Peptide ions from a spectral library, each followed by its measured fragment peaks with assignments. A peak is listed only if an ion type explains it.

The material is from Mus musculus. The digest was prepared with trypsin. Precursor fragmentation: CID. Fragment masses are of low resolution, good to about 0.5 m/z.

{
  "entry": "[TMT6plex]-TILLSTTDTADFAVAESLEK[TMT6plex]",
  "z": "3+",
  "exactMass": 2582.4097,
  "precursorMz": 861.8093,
  "x": [529.3,1031.4,840.0,505.2,790.6,875.8,376.2,856.0,940.0,1104.6,506.2,618.3,705.2,974.6,1095.7,959.5,1040.1,755.0,834.3,670.2],
  "h": [1.00,1.00,0.52,0.50,0.39,0.34,0.30,0.27,0.21,0.21,0.19,0.18,0.17,0.12,0.12,0.12,0.10,0.09,0.07,0.06],
  "annotation": ["a3","b18-H2O²⁺","b14²⁺","y2","b13²⁺","b15²⁺","y1","p-H2O³⁺","b16²⁺","b19²⁺","y2 M+1","y3","y4 or y11²⁺","b17-H2O²⁺","b19-H2O²⁺","b7","b18²⁺","b12²⁺","y5","b4"]
}
Match confidence: confident

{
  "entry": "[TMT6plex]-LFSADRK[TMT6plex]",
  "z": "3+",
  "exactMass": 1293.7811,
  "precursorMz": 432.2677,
  "x": [266.7,763.2,376.3,426.4,577.2,476.8,630.2,460.3,648.3,490.2,764.3,559.2,515.3,343.3,359.6,377.3,578.3,491.1,649.2,516.2],
  "h": [1.00,0.48,0.29,0.20,0.16,0.15,0.14,0.14,0.11,0.10,0.09,0.09,0.06,0.06,0.04,0.04,0.03,0.02,0.02,0.02],
  "annotation": ["y2²⁺","b5","y1","p-H2O³⁺","b3","y6²⁺","y3-NH3 or b4-H2O","b6²⁺","b4","b2","b5 M+1","b3-H2O","y2-NH3","b1","y4²⁺","y1 M+1","b3 M+1","b2 M+1","b4 M+1","y2-NH3 M+1"]
}
Match confidence: confident

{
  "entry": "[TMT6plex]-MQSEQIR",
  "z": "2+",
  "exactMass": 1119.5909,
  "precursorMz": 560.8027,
  "x": [551.9,833.1,416.2,946.2,760.3,361.1,175.0,489.1,834.2,632.1,576.1,333.1,947.1,490.3,398.2,271.1,362.1,417.2,577.0],
  "h": [1.00,0.60,0.44,0.39,0.36,0.22,0.22,0.19,0.13,0.13,0.12,0.11,0.10,0.07,0.07,0.07,0.06,0.06,0.05],
  "annotation": ["p-H2O²⁺","b5","y3","b6","y6","b1","y1","b2","b5 M+1","y5","b3","a1","b6 M+1","b2 M+1","y3-H2O","y2-NH3","b1 M+1","y3 M+1","b3 M+1"]
}
Match confidence: fairly confident